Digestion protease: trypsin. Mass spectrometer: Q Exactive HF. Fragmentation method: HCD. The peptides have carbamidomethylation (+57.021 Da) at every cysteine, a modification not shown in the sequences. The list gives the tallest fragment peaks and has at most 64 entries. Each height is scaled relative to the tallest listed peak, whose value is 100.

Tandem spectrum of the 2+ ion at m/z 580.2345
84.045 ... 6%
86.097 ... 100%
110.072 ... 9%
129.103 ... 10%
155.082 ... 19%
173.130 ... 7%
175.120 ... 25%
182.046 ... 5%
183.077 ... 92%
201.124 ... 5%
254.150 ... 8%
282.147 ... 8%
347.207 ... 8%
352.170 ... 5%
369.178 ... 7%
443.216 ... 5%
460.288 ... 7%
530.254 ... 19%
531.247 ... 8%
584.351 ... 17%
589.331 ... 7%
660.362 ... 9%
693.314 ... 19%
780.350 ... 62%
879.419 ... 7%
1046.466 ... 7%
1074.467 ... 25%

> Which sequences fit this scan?
(ac)-S(ph)AVSYSMHR - 0.99

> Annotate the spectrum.
ion	m/z
H immonium	110.072
y1	175.120
b2-H3PO4	183.077
b3-H3PO4	282.147
b4-H3PO4	369.178
y3	443.216
y4	530.254
precursor-H3PO4^2	531.247
y5	693.314
y6	780.350
y7	879.419

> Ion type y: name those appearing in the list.
y1, y3, y4, y5, y6 and y7.

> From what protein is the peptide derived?
Intermediate filament protein ifb-2 (ifb-2, Q19286), residues 2 to 10.

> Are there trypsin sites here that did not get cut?
Zero.

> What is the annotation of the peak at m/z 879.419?
At m/z 879.419 the ion is y7, which denotes the last 7 residues (VSYSMHR), charge 1+.